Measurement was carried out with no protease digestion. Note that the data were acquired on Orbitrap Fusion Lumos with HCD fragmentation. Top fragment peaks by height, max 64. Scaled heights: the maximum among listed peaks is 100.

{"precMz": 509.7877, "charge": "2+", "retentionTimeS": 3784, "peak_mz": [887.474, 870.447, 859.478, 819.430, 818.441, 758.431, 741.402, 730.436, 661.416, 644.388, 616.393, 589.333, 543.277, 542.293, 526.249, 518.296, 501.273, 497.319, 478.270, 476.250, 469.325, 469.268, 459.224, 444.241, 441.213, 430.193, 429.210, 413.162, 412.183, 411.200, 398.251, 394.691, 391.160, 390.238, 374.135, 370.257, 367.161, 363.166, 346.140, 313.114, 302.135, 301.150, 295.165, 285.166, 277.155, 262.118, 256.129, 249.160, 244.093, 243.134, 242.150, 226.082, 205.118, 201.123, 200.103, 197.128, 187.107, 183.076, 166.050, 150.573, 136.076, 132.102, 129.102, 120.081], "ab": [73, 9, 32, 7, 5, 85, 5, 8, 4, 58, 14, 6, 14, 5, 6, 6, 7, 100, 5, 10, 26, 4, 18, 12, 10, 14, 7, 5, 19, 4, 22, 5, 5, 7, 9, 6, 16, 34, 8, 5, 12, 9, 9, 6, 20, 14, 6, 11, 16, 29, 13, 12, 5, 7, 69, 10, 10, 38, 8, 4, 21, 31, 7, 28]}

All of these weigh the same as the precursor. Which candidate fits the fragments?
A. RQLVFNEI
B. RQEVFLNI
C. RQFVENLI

A, RQLVFNEI.

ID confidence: near certain, 99%
Annotated peaks:
- imm. F, 120.08
- y1, 132.10
- internal NE-H2O, 226.08
- internal QL, 242.15
- y2-H2O, 243.13
- internal NE, 244.09
- b4²⁺, 249.16
- internal FN, 262.12
- b2, 285.17
- a3, 370.26
- internal FNE, 391.16
- b3, 398.25
- b7²⁺, 444.24
- a4, 469.33
- b4, 497.32
- p-NH3²⁺, 501.27
- a5, 616.39
- b5, 644.39
- a6, 730.44
- b6-NH3, 741.40
- b6, 758.43
- a7, 859.48
- b7-NH3, 870.45
- b7, 887.47